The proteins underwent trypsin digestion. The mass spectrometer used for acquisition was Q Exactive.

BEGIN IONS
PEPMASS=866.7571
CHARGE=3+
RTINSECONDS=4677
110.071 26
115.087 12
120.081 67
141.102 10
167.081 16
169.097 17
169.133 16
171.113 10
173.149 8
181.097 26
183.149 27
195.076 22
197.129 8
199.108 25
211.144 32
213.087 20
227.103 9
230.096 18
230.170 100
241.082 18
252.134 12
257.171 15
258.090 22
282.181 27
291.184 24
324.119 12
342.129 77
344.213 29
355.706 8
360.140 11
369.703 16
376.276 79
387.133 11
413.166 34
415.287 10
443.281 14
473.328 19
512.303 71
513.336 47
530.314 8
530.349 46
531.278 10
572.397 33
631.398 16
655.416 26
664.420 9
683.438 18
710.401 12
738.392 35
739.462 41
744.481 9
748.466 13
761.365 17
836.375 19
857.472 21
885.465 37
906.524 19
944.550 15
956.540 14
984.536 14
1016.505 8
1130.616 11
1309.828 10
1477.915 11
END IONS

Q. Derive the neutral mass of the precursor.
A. 2597.249 Da. Working: subtract the proton mass 1.00728 from the m/z, then multiply by 3.

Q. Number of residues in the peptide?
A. Residues: 19.

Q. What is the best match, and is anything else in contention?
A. (tmt)-NVS(ph)PEFVPC(cam)EGEGGFGLHK(tmt) (0.99)

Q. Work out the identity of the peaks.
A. 376.276 -> y1, 513.336 -> y2, 257.171 -> y2++, 683.438 -> y4, 944.550 -> y7, 1130.616 -> y9, 344.213 -> b1, 443.281 -> b2, 836.375 -> b5, 512.303 -> b3-H3PO4, 738.392 -> b5-H3PO4, 885.465 -> b6-H3PO4, 984.536 -> b7-H3PO4, 415.287 -> a2, 387.133 -> internal-PC(cam)E, 110.071 -> imm. H, 120.081 -> imm. F, 230.170 -> cleaved tag

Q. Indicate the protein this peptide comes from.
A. Centrosomal protein of 152 kDa (CEP152, O94986), residues 1459 to 1477.

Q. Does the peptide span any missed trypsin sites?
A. Zero.